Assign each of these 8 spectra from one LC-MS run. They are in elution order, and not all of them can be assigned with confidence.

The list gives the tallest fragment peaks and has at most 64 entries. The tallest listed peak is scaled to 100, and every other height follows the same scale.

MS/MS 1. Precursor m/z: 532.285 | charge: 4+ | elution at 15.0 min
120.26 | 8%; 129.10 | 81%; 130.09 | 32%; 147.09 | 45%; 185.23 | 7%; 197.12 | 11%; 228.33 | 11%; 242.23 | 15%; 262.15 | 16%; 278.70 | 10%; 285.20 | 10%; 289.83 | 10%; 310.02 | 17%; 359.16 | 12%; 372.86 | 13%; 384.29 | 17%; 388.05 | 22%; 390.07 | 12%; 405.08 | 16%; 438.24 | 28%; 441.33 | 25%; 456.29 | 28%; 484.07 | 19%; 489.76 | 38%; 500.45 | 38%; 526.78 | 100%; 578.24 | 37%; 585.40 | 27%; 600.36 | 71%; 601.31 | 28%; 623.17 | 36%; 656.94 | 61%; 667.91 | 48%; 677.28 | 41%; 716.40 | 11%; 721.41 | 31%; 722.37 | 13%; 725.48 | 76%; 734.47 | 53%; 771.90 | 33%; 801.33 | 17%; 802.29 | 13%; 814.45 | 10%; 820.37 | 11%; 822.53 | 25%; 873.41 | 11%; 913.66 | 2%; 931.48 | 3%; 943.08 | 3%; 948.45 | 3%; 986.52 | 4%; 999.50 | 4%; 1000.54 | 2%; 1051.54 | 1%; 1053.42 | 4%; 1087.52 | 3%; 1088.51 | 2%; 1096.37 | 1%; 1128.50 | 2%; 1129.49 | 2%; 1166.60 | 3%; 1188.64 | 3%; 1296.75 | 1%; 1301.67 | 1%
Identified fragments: y1 (147.09) | y2 (262.15) | y3 (359.16) | y4 (456.29) | y8 (999.50) | y9 (1128.50) | y10^2+ (600.36) | y11^2+ (656.94) | y12^2+ (721.41) | y13^2+ (771.90) | y14^2+ (822.53) | y16^2+ (943.08) | b2 (242.23) | b7 (814.45) | y1-H2O (129.10) | y4-H2O or y11^3+ (438.24) | y8 iso1 (1000.54)
Candidate: LKQITTELAEHRSYPPDK
Posterior probability: 0.99
Precursor neutral mass: 2125.111 Da; Residues whose order the peaks leave open: L1-K2, Q3-I4, H11-Y14

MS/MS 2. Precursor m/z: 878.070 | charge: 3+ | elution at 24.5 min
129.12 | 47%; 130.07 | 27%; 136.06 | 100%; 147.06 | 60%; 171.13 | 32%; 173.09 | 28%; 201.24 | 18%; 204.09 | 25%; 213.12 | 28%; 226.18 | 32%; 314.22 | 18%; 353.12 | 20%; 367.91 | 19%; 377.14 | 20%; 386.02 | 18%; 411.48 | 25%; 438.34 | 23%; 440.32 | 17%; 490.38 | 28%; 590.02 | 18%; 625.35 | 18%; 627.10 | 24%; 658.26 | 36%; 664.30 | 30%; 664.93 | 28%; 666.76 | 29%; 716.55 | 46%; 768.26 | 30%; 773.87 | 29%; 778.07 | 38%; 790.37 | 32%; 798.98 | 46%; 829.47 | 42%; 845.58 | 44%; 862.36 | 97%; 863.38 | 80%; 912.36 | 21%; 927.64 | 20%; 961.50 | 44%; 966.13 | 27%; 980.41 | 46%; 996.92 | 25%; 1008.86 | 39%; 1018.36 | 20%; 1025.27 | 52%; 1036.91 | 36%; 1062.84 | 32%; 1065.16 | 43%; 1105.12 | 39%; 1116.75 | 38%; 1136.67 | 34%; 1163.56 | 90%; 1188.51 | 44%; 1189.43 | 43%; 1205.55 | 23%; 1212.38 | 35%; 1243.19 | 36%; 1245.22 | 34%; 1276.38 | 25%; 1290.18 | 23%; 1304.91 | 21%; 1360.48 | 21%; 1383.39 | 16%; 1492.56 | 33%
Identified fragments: none
Candidate: no confident match
Precursor neutral mass: 2631.188 Da

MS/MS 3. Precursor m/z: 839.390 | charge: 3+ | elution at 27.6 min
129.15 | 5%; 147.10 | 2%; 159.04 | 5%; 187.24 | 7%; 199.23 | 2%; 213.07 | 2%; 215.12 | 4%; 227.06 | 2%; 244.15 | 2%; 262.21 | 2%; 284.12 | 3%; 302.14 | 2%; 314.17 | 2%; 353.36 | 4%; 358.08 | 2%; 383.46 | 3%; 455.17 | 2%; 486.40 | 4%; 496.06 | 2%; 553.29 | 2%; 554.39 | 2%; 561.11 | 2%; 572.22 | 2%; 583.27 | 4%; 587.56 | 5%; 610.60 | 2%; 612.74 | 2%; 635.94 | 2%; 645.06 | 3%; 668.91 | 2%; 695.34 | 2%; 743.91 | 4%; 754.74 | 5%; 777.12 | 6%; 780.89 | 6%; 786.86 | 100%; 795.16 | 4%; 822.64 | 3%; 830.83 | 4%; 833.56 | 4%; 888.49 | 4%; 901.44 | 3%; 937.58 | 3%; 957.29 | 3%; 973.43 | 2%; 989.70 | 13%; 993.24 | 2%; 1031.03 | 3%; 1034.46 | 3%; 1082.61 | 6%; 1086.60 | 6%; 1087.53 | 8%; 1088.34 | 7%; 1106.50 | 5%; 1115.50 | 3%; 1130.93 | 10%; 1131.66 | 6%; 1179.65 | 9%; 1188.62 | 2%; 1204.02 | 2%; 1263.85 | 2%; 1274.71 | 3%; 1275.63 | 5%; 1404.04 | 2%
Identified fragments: y1 (147.10) | y9 (1086.60) | y11^2+ (645.06) | y16^2+ (888.49) | y18^2+ (989.70) | y19^2+ (1082.61) | y20^2+ (1130.93) | y21^2+ (1179.65) | y21^3+ (786.86) | y1-H2O (129.15) | y2-H2O (244.15) | y13-H2O^2+ (743.91) | prec-H2O^3+ (833.56)
Candidate: GTPPWSDGLTTDDSERPQEGKDK
Posterior probability: 0.99
Precursor neutral mass: 2515.148 Da; Residues whose order the peaks leave open: G1-T2, S6-D7, G8-D12, D13-S14, E15-D22

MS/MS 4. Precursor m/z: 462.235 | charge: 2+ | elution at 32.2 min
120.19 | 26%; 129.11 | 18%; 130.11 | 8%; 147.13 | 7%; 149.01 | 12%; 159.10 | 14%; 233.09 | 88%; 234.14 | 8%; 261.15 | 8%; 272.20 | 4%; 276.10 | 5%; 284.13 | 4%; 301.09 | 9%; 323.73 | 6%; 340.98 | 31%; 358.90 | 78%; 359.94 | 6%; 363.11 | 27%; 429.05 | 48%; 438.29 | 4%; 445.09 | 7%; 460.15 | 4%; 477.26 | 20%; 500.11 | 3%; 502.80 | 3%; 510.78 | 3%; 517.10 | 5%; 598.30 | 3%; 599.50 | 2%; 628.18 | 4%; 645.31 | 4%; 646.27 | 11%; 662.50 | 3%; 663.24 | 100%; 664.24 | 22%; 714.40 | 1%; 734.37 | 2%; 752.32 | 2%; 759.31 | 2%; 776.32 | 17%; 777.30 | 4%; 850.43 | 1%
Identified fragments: y1 (147.13) | y2 (276.10) | y3 (363.11) | y4 (477.26) | y5 (663.24) | y6 (776.32) | b2 (261.15) | b6 (777.30) | y1-H2O (129.11) | y4-NH3 (460.15) | y5-H2O (645.31) | y5-NH3 (646.27) | b3-H2O (429.05) | a2 (233.09) | immonium W (159.10) | y5 iso1 (664.24)
Candidate: FIWNSEK
Posterior probability: 0.98
Precursor neutral mass: 922.455 Da; Residues whose order the peaks leave open: none

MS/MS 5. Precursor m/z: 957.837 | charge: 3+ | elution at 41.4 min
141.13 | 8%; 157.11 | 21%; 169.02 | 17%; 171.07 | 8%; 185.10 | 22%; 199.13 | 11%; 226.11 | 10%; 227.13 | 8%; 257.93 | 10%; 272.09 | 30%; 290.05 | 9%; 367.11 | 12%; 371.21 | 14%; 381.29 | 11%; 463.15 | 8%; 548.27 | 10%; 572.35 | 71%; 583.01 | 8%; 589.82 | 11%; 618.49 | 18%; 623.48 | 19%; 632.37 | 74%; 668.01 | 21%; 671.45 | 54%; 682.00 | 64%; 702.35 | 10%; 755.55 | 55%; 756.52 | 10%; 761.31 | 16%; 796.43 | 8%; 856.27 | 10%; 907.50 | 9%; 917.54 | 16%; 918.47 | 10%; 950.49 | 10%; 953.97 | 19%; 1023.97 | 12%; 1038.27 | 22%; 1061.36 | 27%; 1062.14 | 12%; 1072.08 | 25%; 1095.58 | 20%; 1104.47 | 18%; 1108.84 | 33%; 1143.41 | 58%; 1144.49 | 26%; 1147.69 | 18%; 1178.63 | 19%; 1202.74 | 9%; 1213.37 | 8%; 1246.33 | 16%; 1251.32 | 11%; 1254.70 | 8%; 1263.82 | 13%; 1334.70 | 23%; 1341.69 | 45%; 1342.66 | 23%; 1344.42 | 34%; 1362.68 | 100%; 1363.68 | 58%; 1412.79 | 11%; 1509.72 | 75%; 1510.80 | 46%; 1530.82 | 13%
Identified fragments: y4 (463.15) | y7 (761.31) | y11 (1143.41) | y11^2+ (572.35) | y13 (1341.69) | y13^2+ (671.45) | y14 (1412.79) | y15 (1509.72) | y15^2+ (755.55) | y24^2+ (1202.74) | y25^2+ (1246.33) | y27^2+ (1344.42) | b2 (185.10) | b11 (1095.58) | b11^2+ (548.27) | b13^2+ (632.37) | b14 (1362.68) | b14^2+ (682.00) | b16 (1530.82) | a2 (157.11) | b4 or y7^2+ (381.29) | y9 or y19^2+ (917.54) | y11 iso1 (1144.49) | y13 iso1 (1342.66) | b14 iso1 (1363.68) | y15 iso1 (1510.80)
Candidate: SPPVSVNRNSGPAVPAPTPEGVQAVNTTK
Posterior probability: 0.99
Precursor neutral mass: 2870.489 Da; Residues whose order the peaks leave open: S1-P2, P3-V4, V6-G11, P12-A13, P17-T18, P19-V22, Q23-V25, N26-K29

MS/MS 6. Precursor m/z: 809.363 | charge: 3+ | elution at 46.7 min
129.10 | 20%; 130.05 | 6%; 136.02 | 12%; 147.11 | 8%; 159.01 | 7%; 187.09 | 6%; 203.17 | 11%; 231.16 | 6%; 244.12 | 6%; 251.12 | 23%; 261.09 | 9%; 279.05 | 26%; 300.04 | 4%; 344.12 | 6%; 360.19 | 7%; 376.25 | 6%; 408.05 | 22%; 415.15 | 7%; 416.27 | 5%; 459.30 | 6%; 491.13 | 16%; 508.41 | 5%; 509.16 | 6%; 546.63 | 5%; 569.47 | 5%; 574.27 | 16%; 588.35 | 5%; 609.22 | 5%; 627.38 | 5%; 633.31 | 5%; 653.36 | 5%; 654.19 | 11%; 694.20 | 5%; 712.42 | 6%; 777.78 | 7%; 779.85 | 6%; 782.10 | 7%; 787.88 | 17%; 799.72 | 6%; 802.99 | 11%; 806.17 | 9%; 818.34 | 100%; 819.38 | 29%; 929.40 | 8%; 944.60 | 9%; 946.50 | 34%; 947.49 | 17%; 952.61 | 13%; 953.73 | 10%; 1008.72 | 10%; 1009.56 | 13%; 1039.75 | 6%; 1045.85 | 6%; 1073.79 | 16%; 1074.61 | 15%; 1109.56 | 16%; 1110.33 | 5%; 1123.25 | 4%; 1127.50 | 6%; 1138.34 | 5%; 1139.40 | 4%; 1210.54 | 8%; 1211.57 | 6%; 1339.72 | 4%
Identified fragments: none
Candidate: not identified
Precursor neutral mass: 2425.067 Da

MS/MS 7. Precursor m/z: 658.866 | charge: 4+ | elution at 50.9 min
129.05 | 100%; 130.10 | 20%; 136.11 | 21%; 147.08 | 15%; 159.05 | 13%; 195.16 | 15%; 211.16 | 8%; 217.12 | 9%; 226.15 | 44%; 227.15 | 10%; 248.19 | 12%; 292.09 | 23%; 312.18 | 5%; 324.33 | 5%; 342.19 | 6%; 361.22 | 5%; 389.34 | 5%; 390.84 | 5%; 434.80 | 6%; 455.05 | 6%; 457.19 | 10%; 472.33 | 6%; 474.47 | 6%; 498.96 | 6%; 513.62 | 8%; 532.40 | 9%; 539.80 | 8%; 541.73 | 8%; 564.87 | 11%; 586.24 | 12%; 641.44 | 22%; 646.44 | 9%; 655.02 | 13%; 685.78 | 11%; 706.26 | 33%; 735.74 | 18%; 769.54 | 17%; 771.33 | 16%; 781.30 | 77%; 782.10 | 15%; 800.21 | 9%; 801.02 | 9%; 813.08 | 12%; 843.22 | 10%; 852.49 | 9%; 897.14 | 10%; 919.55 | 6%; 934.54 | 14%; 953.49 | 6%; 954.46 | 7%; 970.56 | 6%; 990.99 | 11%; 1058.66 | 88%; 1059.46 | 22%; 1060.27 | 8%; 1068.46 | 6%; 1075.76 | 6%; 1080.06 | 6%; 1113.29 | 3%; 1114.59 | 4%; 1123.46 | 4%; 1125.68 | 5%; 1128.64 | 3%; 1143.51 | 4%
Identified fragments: y1 (147.08) | y2 (248.19) | y4 (474.47) | y13^2+ (735.74) | y14^2+ (771.33) | y16^2+ (897.14) | y17^2+ (953.49) | y19^2+ (1058.66) | y19^3+ (706.26) | y21^3+ (781.30) | b2 (292.09) | b3 (389.34) | b3^2+ (195.16) | b8 (954.46) | b19^2+ (1080.06) | y1-H2O (129.05) | y4-NH3 (457.19) | y5-NH3 or a5 (586.24) | immonium Y (136.11)
Candidate: YKPQPLINHAPRLDSEGIELITK
Posterior probability: 0.98
Precursor neutral mass: 2631.435 Da; Residues whose order the peaks leave open: Y1-K2, P5-L6, P11-E19

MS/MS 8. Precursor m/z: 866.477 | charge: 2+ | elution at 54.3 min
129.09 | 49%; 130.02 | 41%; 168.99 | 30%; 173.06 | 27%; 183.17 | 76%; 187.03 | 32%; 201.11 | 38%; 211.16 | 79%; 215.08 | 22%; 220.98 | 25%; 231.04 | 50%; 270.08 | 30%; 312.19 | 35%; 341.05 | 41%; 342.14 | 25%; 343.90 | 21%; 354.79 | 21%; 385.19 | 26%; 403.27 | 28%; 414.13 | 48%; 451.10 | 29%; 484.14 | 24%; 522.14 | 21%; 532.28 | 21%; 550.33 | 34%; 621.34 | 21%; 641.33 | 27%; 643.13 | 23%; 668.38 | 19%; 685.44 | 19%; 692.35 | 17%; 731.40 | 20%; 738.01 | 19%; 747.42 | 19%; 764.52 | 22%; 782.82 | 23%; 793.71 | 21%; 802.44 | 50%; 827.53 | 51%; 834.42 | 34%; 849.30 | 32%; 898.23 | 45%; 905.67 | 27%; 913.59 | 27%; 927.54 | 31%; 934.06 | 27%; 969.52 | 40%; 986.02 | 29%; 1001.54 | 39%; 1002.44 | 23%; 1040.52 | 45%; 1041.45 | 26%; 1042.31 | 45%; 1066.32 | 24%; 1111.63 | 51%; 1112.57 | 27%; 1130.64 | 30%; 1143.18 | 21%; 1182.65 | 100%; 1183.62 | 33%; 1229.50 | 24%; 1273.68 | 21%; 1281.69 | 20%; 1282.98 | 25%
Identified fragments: y4 (414.13) | y9 (827.53) | y11 (969.52) | y12 (1040.52) | y13 (1111.63) | y14 (1182.65) | y15 (1281.69) | y15^2+ (641.33) | y19^2+ (802.44) | b2 (129.09) | b6 (451.10) | b7 (550.33) | b8 (621.34) | b9 (692.35) | b11 (834.42) | b7-H2O (532.28) | b14-H2O (1001.54) | b14-H2O iso1 (1002.44) | y12 iso1 (1041.45) | y13 iso1 (1112.57) | y14 iso1 (1183.62)
Candidate: AGPGPAVAAAAAGGSLVPAAR
Posterior probability: 0.90
Precursor neutral mass: 1730.939 Da; Residues whose order the peaks leave open: A1-G2, P3-A6, G13-V17, P18-R21

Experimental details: Species of origin: Mus musculus. Experimental condition: strain: Swiss; material: brain synaptic membrane fraction; time: postnatal day 15; extract: co-immunoprecipitation, on-bead tryptic digest. Peptides were produced with trypsin as the protease. Mass spectrometer: Orbitrap Fusion. Fragmentation method: HCD. Low-resolution MS/MS; allow 0.5 m/z on fragment masses.